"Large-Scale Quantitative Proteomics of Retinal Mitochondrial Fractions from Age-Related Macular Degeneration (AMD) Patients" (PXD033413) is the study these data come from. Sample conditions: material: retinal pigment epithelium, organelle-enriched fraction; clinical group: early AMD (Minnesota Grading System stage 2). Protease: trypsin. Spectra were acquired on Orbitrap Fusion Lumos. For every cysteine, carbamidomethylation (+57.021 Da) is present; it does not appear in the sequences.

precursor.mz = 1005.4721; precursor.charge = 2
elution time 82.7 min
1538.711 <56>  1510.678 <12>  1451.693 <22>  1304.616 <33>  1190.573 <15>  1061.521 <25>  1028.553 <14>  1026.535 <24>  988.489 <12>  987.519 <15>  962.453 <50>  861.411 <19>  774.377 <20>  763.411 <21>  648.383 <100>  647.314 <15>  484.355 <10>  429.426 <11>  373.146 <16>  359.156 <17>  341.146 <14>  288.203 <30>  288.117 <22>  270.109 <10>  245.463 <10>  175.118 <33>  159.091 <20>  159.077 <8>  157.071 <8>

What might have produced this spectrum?
ASEALSFNEVTSGAQDDLR
Confidence in the match: 99%

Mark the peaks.
1538.711 is y(14), 962.453 is y(9), 175.118 is y(1), 1304.616 is y(12), 288.203 is y(2), 1061.521 is y(10), 288.117 is b(3), 1451.693 is y(13), 774.377 is y(7), 861.411 is y(8), 359.156 is b(4), 1190.573 is y(11), 341.146 is b(4)-H2O, 270.109 is b(3)-H2O, 159.077 is b(2)